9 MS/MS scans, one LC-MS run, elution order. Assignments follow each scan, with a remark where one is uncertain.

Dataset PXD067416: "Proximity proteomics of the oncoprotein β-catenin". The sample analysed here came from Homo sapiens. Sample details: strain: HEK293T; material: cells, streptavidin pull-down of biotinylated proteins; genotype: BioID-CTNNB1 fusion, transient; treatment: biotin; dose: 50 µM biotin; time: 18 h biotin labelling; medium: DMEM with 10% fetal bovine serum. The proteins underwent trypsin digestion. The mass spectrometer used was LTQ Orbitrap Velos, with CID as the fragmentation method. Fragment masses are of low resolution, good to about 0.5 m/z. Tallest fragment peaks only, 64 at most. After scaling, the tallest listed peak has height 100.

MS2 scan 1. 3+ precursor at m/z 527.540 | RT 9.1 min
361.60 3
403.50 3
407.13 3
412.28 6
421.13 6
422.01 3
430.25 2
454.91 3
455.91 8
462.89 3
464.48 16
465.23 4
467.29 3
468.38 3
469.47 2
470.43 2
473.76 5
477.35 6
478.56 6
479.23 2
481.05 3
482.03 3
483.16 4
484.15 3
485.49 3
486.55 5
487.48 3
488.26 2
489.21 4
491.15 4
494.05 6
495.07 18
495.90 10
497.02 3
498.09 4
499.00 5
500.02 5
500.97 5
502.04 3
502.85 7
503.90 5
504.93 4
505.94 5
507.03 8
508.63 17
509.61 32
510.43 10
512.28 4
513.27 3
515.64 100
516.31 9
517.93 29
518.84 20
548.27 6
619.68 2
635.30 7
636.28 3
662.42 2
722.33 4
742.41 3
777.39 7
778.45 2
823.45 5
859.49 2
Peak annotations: 548.27 [y5]; 635.30 [y6 +S]; 722.33 [y7 +S]; 823.45 [y8 +T]; 508.63 [b10-H2O++ or b10-NH3++]; 636.28 [y6 isotope]
Possible identities:
- DHSDSESTSSDNSGR, probability 0.90
Modifications: none

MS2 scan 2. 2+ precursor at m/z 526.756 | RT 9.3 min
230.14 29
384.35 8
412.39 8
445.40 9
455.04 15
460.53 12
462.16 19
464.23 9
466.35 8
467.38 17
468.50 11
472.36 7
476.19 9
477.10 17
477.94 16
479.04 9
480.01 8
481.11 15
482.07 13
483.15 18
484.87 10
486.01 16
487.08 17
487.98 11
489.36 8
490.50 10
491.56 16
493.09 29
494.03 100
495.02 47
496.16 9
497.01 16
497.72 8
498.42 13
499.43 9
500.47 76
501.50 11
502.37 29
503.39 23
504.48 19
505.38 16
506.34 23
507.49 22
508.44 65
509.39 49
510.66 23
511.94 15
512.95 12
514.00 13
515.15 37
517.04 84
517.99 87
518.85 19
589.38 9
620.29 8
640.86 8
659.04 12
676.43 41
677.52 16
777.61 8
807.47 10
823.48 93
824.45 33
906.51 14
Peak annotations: 502.37 [y4]; 589.38 [y5 +S]; 676.43 [y6 +S]; 823.48 [y7 +M(+15.99)]; 412.39 [y7++]; 230.14 [b2 +TQ]; 464.23 [b4 +M(+15.99)S]; 807.47 [b7 +SQQ]; 906.51 [b8 +V]; 517.99 [precursor-H2O++]; 677.52 [y6 isotope]; 824.45 [y7 isotope]
Possible identities:
- TQM(+15.99)SSQQVK, probability 0.99
Modifications: oxidation on M3

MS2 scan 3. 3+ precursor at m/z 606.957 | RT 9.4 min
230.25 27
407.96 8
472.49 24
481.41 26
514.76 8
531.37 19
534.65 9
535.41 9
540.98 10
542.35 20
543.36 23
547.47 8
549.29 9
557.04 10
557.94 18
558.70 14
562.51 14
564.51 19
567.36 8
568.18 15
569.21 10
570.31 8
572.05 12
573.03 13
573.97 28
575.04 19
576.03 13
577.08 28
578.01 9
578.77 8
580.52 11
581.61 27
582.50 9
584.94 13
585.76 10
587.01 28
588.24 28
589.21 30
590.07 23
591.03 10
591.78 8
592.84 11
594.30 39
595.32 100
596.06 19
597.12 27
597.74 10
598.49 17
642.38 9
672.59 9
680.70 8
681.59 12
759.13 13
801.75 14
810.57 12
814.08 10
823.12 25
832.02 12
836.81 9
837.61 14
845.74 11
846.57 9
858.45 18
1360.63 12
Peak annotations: 845.74 [y16++]; 759.13 [b15++]; 823.12 [b16++ +Q]; 814.08 [b16-H2O++]
Possible identities:
- EEVLCQAGASEQLASQR, probability 0.60
- AAPAPQEATATFNSTADR, probability 0.20
- something else, probability 0.20

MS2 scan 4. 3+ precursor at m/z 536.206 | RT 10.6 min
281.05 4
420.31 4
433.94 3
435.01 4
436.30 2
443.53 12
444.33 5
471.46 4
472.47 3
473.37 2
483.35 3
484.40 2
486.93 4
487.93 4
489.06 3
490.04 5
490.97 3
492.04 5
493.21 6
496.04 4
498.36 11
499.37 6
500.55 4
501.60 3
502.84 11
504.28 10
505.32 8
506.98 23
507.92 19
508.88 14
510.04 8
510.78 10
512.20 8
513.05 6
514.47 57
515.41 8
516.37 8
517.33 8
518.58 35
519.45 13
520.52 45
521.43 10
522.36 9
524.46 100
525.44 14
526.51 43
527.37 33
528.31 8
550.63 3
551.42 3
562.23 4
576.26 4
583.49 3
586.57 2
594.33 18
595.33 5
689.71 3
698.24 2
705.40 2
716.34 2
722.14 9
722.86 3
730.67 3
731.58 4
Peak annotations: none
Possible identities: no peptide assigned

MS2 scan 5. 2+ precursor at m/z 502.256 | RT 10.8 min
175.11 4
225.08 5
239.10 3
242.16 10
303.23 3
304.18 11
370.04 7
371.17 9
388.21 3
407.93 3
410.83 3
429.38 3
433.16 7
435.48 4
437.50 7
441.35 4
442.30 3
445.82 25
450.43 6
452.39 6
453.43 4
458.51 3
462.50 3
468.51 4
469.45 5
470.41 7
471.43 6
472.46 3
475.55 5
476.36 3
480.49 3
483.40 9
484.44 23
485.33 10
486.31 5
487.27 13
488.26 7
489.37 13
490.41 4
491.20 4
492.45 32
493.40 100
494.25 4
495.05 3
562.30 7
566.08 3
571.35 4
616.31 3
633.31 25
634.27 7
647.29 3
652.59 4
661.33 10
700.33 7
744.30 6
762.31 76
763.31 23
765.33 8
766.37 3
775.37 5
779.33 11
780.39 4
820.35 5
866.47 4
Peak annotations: 175.11 [y1 +R]; 304.18 [y2 +E]; 433.16 [y3 +E]; 562.30 [y4 +E]; 633.31 [y5 +A]; 762.31 [y6 +E]; 445.82 [y7++ +K]; 242.16 [b2 +LK]; 371.17 [b3 +E]; 571.35 [b5 +AE]; 700.33 [b6 +E]; 616.31 [y5-NH3]; 744.30 [y6-H2O]; 225.08 [b2-NH3]; 493.40 [precursor-H2O++]; 634.27 [y5 isotope]; 763.31 [y6 isotope]
Possible identities:
- LKEAEEER, probability 0.99
Modifications: none

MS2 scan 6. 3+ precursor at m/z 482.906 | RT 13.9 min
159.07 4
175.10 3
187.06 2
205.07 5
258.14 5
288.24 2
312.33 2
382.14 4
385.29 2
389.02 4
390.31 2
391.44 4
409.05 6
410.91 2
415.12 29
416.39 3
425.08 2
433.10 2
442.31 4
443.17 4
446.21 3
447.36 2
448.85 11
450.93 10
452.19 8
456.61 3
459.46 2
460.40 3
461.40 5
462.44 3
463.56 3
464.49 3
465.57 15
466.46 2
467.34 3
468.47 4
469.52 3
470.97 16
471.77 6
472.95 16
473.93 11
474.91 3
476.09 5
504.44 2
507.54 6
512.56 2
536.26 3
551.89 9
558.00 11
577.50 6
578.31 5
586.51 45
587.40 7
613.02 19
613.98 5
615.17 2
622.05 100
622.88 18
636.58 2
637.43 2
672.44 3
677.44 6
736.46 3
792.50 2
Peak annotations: 175.10 [y1 +R]; 312.33 [y2 +H]; 536.26 [y4 +SH]; 450.93 [y7++ +HNL]; 558.00 [y9++ +TL]; 586.51 [y10++ +G]; 622.05 [y11++ +A]; 415.12 [y11+++]; 672.44 [y12++ +T]; 448.85 [y12+++]; 205.07 [b2 +CT]; 613.02 [y11-H2O++]; 187.06 [b2-H2O]
Possible identities:
- CTAGTLHNLSHHR, probability 0.90

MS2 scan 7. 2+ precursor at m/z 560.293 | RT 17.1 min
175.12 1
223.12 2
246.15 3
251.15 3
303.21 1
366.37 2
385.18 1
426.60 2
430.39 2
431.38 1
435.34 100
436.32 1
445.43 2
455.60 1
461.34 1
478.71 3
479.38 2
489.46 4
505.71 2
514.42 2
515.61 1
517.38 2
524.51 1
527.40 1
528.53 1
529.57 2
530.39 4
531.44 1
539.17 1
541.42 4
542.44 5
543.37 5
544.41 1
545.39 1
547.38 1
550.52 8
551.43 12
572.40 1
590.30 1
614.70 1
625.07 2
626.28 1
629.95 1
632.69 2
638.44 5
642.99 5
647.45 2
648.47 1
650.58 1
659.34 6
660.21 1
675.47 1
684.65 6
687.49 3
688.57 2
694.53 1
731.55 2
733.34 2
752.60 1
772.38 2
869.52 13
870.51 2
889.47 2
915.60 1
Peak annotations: 647.45 [b6]; 551.43 [precursor-H2O++]
Possible identities:
- SSQKESAVQR, probability 0.50
- TQLTKAEGDR via the M+1 peak, probability 0.05
- something else, probability 0.45

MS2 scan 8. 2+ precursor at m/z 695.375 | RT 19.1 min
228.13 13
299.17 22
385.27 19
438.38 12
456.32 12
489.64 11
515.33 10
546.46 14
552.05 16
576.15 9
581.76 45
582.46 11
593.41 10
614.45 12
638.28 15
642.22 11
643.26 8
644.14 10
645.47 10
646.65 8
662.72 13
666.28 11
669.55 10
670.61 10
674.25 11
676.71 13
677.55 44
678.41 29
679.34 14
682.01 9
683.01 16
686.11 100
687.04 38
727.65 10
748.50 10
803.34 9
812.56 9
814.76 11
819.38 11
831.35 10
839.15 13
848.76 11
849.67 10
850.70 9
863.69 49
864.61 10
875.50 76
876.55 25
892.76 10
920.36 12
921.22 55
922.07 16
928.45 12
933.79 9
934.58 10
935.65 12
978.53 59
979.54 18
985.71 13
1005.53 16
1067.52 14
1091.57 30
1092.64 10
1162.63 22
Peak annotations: 385.27 [y3 +PLR]; 456.32 [y4 +A]; 593.41 [y5 +H]; 875.50 [y8 +PAN]; 978.53 [y9 +C]; 1091.57 [y10 +L]; 546.46 [y10++]; 1162.63 [y11 +A]; 581.76 [y11++]; 228.13 [b2 +NL]; 299.17 [b3 +A]; 515.33 [b5 +LC]; 934.58 [b9]; 1005.53 [b10 +A]; 438.38 [y8++ or y4-H2O]; 686.11 [precursor-H2O++]; 876.55 [y8 isotope]; 979.54 [y9 isotope]; 1092.64 [y10 isotope]
Possible identities:
- NLALCPANHAPLR, probability 0.90

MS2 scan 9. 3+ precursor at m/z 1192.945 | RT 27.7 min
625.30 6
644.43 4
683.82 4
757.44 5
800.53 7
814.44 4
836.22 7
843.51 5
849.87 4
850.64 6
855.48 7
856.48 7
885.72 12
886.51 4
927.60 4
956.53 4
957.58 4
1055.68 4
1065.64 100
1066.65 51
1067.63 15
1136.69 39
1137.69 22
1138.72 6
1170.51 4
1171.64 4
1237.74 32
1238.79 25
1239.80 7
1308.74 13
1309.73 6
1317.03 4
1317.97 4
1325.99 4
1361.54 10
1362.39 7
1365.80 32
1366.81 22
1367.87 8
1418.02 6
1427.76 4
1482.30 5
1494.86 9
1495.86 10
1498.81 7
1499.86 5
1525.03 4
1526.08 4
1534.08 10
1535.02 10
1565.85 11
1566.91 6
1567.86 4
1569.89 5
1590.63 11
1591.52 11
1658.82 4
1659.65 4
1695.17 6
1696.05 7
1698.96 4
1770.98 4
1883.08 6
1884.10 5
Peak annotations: 625.30 [y5]; 855.48 [y7 +TE]; 1065.64 [y9 +PL]; 1136.69 [y10 +A]; 1237.74 [y11 +T]; 1308.74 [y12 +A]; 1365.80 [y13 +G]; 1494.86 [y14 +E]; 1565.85 [y15 +A]; 1482.30 [y28++]; 1534.08 [y29++ +C]; 1590.63 [y30++ +L]; 856.48 [b9]; 927.60 [b10 +A]; 1055.68 [b11 +Q]; 1427.76 [b14 +DKE]; 1498.81 [b15 +A]; 1569.89 [b16 +A]; 1698.96 [b17 +E]; 849.87 [b17++]; 885.72 [b18++ +A]; 1883.08 [b19 +I]; 1361.54 [y26++ or b28++]; 1066.65 [y9 isotope]; 1137.69 [y10 isotope]; 1238.79 [y11 isotope]; 1309.73 [y12 isotope]; 1366.81 [y13 isotope]; 1495.86 [y14 isotope]; 1499.86 [b15 isotope]; 1566.91 [y15 isotope]; 1884.10 [b19 isotope]
Possible identities:
- VAAGVLCELAQDKEAAEAIEAEGATAPLTELLHSR, probability 0.90